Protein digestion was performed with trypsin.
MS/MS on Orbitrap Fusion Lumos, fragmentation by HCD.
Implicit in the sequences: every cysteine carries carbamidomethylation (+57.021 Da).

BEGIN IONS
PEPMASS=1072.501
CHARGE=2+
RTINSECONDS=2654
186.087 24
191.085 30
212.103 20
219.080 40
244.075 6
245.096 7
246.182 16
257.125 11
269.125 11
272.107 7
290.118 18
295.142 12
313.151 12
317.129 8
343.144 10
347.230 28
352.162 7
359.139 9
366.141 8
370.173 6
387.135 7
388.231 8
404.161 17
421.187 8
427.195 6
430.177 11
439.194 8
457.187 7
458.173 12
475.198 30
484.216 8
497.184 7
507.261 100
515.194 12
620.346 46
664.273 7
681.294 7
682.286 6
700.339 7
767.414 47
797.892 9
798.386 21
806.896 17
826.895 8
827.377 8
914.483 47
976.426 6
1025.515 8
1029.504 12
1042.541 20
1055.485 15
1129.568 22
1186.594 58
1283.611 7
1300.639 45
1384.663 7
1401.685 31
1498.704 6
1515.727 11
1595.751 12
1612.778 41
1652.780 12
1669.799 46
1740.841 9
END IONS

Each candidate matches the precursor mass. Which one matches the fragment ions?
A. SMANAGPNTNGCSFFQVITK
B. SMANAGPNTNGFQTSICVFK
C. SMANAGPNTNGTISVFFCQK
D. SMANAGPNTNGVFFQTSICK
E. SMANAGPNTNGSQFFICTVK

E fits best. Matched b and y ions stand at 13 for A, 13 for B, 13 for C, 14 for D and 20 for E.

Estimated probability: 0.99
Labelled peaks:
- 507.261: y4
- 1186.594: y10
- 767.414: y6
- 914.483: y7
- 1669.799: y15
- 620.346: y5
- 1300.639: y11
- 1612.778: y14
- 219.080: b2
- 1401.685: y12
- 191.085: a2
- 475.198: b5
- 347.230: y3
- 186.087: int(AN)
- 1129.568: y9
- 798.386: y14-NH3 2+
- 1042.541: y8
- 212.103: int(PN)
- 290.118: b3
- 404.161: b4
- 806.896: y14 2+
- 246.182: y2
- 515.194: b6-NH3
- 1652.780: y15-NH3
- 313.151: int(PNT)
- 1595.751: y14-NH3
- 458.173: b5-NH3
- 295.142: int(PNT-H2O)
- 257.125: int(ANA)
- 269.125: int(GPN)
- 1515.727: y13
- 797.892: y14-H2O 2+
- 1740.841: y16
- 1025.515: y8-NH3
- 826.895: y15-NH3 2+
- 317.129: int(MAN)
- 484.216: int(PNTNG)
- 1283.611: y11-NH3
- 1384.663: y12-NH3
- 387.135: b4-NH3
- 272.107: b3-H2O
- 457.187: b5-H2O
- 427.195: int(PNTN)
- 370.173: int(GPNT)
- 1498.704: y13-NH3